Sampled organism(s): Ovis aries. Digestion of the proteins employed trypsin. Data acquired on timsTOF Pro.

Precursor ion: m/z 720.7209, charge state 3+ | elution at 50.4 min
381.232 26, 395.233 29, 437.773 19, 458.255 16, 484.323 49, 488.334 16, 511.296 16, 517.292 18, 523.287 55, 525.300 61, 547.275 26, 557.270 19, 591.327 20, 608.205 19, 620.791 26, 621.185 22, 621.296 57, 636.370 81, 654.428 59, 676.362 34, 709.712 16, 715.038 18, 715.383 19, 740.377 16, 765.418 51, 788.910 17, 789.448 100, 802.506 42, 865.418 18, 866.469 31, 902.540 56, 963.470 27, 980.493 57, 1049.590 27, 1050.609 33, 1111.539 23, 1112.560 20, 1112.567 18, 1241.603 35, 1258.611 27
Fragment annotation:
ion	m/z
y3	395.23
b5-H2O	511.30
y5	523.29
b9(2+)	525.30
y10-H2O(2+)	547.28
y11-NH3(2+)	621.30
y6	636.37
b6	676.36
precursor-NH3(3+)	715.04
y7	765.42
b7	789.45
y8	866.47
b8	902.54
y9-NH3	963.47
y9	980.49
b9	1049.59
y10	1111.54
y11-NH3	1241.60
y11	1258.61
First choice: LSKAEFLIFMNTELGAFTK
Est. probability: 99%
Competing matches: none in contention
Mods: none
Chemical formula: C101H158N22O28S
Calculated mass: 2159.1337 Da
Matched intensity: 62%
Stretches of unproven order: L1-F6, G15-A16, F17-K19